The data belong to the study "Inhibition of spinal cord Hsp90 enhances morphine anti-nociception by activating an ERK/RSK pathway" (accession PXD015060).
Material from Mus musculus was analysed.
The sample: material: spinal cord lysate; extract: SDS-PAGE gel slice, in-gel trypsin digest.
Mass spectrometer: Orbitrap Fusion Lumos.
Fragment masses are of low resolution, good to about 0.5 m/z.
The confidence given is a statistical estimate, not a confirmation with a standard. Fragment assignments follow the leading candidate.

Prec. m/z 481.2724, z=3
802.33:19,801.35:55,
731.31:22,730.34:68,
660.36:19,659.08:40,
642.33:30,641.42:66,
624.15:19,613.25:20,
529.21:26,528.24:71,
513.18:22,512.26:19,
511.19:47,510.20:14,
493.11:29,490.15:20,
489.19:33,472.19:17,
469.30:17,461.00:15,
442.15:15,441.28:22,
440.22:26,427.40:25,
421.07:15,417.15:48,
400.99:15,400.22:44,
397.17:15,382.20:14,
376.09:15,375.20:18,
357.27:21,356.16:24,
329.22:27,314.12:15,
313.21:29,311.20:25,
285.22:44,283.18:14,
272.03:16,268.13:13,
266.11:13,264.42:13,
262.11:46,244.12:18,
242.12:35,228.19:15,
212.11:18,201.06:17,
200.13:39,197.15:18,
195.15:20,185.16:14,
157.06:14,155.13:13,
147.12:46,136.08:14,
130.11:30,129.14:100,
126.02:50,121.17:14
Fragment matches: 147.12 = y1 +K, 262.11 = y2 +D, 375.20 = y3 +L, 489.19 = y4 +N, 730.34 = y6 +AK(ac), 801.35 = y7 +A, 200.13 = b2 +KA, 329.22 = b3 +E, 400.22 = b4 +A, 528.24 = b5 +Q, 641.42 = b6 +I, 129.14 = y1-18, 472.19 = y4-17, 382.20 = b4-18, 510.20 = b5-18, 511.19 = b5-17, 244.12 = y2-18 or y6^3+, 512.26 = b5-17 isotope, 529.21 = b5 isotope, 642.33 = b6 isotope, 731.31 = y6 isotope, 802.33 = y7 isotope
What it could be: {"KAEAQIAAK(ac)NLDK": "99%"}
Calculated mass: 1440.7936 Da
Explained intensity: 48%
Taxon: Mus musculus
Observed mass: 1440.795 Da
Order not fixed by the main ion series: K1-A2, A8-K9